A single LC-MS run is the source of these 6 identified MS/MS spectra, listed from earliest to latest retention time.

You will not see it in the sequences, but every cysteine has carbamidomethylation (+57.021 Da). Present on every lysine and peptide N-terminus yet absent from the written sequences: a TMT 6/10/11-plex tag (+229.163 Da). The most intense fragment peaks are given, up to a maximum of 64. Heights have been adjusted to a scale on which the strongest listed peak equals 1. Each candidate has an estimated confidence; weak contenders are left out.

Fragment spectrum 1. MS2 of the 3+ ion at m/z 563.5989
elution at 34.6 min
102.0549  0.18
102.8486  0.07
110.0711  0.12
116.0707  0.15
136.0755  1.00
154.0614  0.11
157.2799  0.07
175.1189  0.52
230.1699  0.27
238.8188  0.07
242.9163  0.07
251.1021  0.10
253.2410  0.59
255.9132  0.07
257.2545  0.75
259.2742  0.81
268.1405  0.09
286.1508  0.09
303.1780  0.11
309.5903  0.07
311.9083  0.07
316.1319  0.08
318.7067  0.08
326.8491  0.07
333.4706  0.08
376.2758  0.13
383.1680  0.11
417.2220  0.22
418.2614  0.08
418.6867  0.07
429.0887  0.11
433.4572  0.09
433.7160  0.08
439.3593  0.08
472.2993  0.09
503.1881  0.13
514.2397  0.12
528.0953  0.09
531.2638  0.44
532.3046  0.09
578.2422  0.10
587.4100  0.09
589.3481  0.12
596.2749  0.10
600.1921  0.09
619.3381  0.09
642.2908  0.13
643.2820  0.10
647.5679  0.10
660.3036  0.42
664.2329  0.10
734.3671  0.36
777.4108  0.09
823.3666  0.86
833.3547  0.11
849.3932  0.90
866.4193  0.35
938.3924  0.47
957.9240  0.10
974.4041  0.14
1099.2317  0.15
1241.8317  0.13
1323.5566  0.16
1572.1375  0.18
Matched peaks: y1 = 175.1189, y2 = 303.1780, y3 = 417.2220, y4 = 531.2638, y5 = 660.3036, y6 = 823.3666, y7 = 938.3924, b5 = 866.4193, b5^2 = 433.7160, y2-NH3 = 286.1508, y4-NH3 = 514.2397, y5-H2O = 642.2908, y5-NH3 = 643.2820, b2-NH3 = 532.3046, b3-NH3 = 619.3381, b4-NH3 = 734.3671, b5-NH3 = 849.3932, internal-YS = 251.1021, immonium E = 102.0549, immonium Y = 136.0755, intact tag = 230.1699
Best candidate: RYSDDYENNQR
How sure: firm, 99%
PTMs: only the fixed ones | Monoisotopic mass: 1687.7753 Da | Intensity explained: 53%

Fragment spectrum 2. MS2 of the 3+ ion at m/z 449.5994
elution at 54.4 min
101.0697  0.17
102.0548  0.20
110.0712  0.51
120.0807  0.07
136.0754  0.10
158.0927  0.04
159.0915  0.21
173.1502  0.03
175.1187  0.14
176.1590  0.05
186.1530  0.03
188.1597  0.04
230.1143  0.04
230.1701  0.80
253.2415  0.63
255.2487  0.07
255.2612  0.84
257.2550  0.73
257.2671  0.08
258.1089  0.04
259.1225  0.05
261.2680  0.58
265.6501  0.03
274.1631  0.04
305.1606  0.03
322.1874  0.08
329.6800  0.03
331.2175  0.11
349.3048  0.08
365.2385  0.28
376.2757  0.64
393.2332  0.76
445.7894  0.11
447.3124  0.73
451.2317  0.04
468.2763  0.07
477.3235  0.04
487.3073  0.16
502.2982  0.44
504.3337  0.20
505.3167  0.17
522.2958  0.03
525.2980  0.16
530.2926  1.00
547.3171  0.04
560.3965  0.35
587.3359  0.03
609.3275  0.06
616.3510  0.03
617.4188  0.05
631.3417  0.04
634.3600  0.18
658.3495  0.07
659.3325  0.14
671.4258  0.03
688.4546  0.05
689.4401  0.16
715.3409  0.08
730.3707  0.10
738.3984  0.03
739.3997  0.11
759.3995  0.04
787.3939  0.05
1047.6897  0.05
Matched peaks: y1 = 376.2757, y2 = 447.3124, y3 = 560.3965, y4 = 689.4401, b1 = 393.2332, b2 = 530.2926, b2^2 = 265.6501, b3 = 658.3495, b3^2 = 329.6800, b4 = 787.3939, y4-H2O = 671.4258, a1 = 365.2385, a2 = 502.2982, a4 = 759.3995, internal-QE-CO = 230.1143, internal-QE = 258.1089, immonium Q = 101.0697, immonium E = 102.0548, immonium H = 110.0712, immonium Y = 136.0754, intact tag = 230.1701
Best candidate: YHQELAK
How sure: good, 95%
PTMs: only the fixed ones | Monoisotopic mass: 1345.7760 Da | Intensity explained: 52%

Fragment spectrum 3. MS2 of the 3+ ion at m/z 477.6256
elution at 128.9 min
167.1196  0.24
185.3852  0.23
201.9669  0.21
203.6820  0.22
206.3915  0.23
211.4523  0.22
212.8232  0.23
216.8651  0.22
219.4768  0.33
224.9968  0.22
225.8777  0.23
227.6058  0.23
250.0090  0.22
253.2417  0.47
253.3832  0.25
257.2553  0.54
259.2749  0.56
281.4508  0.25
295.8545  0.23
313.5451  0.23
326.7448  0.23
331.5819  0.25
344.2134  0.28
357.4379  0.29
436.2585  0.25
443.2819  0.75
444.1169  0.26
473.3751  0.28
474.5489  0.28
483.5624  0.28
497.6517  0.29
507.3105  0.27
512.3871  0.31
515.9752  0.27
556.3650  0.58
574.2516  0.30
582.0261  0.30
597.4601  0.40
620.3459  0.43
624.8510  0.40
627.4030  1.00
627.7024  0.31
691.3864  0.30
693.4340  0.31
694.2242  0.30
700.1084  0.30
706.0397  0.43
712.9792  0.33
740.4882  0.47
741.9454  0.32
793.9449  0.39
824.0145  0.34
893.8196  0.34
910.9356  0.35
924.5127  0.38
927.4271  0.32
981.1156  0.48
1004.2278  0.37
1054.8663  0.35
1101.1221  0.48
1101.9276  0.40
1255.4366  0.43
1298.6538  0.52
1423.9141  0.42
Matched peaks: y3 = 620.3459, y4 = 691.3864, b1 = 344.2134, b2 = 443.2819, b3 = 556.3650, b4 = 627.4030, b5 = 740.4882
Best candidate: NVLALADEK
How sure: firm, 99%
PTMs: only the fixed ones | Monoisotopic mass: 1429.8546 Da | Intensity explained: 17%

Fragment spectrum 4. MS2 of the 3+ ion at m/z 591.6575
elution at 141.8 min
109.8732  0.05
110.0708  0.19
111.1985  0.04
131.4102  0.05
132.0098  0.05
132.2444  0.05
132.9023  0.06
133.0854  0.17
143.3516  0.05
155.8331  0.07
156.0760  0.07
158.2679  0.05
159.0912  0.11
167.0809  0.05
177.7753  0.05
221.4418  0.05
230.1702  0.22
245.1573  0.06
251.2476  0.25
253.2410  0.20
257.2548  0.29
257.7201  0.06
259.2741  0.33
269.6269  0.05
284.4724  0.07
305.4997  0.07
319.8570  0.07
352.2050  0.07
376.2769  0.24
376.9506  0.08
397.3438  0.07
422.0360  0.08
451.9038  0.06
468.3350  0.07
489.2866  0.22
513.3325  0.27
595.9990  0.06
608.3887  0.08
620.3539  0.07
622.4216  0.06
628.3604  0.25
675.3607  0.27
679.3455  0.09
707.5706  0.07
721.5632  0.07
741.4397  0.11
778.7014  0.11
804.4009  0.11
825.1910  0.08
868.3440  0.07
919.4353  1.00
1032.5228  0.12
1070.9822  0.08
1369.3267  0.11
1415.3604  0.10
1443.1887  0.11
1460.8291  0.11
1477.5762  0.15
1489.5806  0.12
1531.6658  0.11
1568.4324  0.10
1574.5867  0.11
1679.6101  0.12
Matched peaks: y1 = 376.2769, y2 = 513.3325, y3 = 628.3604, y4 = 741.4397, b3 = 489.2866, b4 = 675.3607, b5 = 804.4009, b6 = 919.4353, b7 = 1032.5228, immonium H = 110.0708, immonium W = 159.0912, intact tag = 230.1702
Best candidate: ASTWEDLIDHK
How sure: firm, 99%
PTMs: only the fixed ones | Monoisotopic mass: 1771.9510 Da | Intensity explained: 40%

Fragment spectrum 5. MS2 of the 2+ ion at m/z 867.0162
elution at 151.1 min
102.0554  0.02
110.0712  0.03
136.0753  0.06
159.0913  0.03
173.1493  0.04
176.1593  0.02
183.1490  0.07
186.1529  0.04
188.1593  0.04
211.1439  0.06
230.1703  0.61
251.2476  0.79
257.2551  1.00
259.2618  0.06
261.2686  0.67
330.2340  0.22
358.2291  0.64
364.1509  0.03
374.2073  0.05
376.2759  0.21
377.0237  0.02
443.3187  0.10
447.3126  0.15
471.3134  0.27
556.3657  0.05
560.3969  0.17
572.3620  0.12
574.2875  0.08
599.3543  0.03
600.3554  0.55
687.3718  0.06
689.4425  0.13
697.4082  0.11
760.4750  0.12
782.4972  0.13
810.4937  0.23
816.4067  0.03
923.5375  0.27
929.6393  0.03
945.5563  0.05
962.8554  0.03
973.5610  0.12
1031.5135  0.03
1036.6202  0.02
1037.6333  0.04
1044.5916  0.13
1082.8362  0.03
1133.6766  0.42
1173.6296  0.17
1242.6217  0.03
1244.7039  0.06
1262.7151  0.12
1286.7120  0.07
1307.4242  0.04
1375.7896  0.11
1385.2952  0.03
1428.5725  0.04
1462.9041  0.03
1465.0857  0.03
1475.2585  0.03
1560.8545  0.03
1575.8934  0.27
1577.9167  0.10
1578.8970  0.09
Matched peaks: y1 = 376.2759, y2 = 447.3126, y3 = 560.3969, y4 = 689.4425, y5 = 760.4750, y6 = 923.5375, y7 = 1036.6202, y8 = 1133.6766, y9 = 1262.7151, y10 = 1375.7896, b1 = 358.2291, b2 = 471.3134, b3 = 600.3554, b4 = 697.4082, b5 = 810.4937, b6 = 973.5610, b7 = 1044.5916, b8 = 1173.6296, b9 = 1286.7120, y9-H2O = 1244.7039, a1 = 330.2340, a2 = 443.3187, a3 = 572.3620, a5 = 782.4972, a6 = 945.5563, internal-PI-CO = 183.1490, internal-PI = 211.1439, internal-YAE = 364.1509, internal-PIY = 374.2073, internal-PIYAE = 574.2875, internal-PIYAEL = 687.3718, immonium E = 102.0554, immonium Y = 136.0753, intact tag = 230.1703
Best candidate: QIEPIYAELAK
How sure: firm, 99%
PTMs: only the fixed ones | Monoisotopic mass: 1732.0177 Da | Intensity explained: 61%

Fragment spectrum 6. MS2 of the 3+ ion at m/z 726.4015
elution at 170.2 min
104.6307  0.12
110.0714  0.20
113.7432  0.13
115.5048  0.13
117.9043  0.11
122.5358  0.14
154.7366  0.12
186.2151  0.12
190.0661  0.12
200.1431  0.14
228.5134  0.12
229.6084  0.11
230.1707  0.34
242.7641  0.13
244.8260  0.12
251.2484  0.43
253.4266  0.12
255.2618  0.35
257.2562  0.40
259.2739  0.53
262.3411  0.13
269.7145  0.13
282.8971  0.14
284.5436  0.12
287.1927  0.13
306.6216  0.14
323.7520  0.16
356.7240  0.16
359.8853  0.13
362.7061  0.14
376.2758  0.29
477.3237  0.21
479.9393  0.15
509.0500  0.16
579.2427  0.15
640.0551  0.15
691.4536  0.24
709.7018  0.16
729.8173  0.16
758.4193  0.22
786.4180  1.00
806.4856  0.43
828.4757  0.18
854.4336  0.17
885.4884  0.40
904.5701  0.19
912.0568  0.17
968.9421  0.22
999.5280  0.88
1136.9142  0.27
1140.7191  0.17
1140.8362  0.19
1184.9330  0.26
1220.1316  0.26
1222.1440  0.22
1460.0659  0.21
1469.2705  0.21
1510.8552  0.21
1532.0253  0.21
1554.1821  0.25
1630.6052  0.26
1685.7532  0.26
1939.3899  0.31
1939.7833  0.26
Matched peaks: y1 = 376.2758, y2 = 477.3237, y4 = 691.4536, y5 = 806.4856, b5 = 786.4180, b6 = 885.4884, b7 = 999.5280, y3-NH3^2 = 287.1927, a5 = 758.4193, intact tag = 230.1707
Best candidate: ELQGEVNMLQDTLTK
How sure: firm, 99%
PTMs: only the fixed ones | Monoisotopic mass: 2176.1815 Da | Intensity explained: 29%

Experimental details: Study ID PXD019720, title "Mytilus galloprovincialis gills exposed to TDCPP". The origin of the sample is Mytilus galloprovincialis. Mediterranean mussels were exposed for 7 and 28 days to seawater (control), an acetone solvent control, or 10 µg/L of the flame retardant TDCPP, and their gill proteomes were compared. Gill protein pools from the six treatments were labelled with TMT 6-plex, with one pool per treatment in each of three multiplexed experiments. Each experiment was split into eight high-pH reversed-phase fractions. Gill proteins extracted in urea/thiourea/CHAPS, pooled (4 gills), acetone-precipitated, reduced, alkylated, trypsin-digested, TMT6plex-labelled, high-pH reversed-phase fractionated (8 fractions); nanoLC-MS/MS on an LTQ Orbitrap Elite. Sample conditions: run type: fraction series; material: gills; mixed conditions: control, solvent control (acetone) and TDCPP 10 µg/L at 7 and 28 days; extract: high pH reversed-phase peptide fraction; fraction: fraction 4. Protease: trypsin. MS/MS acquired on LTQ Orbitrap Elite.